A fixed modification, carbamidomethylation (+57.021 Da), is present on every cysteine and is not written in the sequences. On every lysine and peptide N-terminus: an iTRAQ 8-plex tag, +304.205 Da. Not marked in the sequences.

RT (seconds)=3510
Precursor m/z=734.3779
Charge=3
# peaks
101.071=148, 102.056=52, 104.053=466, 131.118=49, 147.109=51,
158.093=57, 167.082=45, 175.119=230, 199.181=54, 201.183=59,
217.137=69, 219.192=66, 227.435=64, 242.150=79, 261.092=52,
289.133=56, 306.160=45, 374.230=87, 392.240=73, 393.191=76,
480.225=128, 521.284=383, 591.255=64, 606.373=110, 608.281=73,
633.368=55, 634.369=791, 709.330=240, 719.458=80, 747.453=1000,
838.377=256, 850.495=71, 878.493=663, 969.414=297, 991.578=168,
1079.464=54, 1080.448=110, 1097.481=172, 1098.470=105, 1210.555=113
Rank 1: SELLMIIQMETQSSMR [99%]
PTMs: only the fixed ones
Formula: C85[13C]7H161N24[15N]O30S3
Monoisotopic mass: 2200.1209 Da
Share of listed intensity explained: 90%
Observed mass: 2200.112 Da
Assignments: 175.119 is y1 +R; 306.160 is y2 +M; 393.191 is y3 +S; 480.225 is y4 +S; 608.281 is y5 +Q; 709.330 is y6 +T; 838.377 is y7 +E; 969.414 is y8 +M; 1097.481 is y9 +Q; 1210.555 is y10 +I; 392.240 is b1 +S; 521.284 is b2 +E; 634.369 is b3 +L; 747.453 is b4 +L; 878.493 is b5 +M; 991.578 is b6 +I; 158.093 is y1-NH3; 289.133 is y2-NH3; 591.255 is y5-NH3; 1079.464 is y9-H2O; 1080.448 is y9-NH3; 606.373 is a3; 719.458 is a4; 850.495 is a5; 242.150 is internal IQ; 261.092 is internal ME; 101.071 is immonium Q; 102.056 is immonium E; 104.053 is immonium M

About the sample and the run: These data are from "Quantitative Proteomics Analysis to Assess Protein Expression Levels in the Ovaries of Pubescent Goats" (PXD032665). The origin of the sample is Capra hircus. Digestion protease: trypsin. The measurements were made on Q Exactive HF.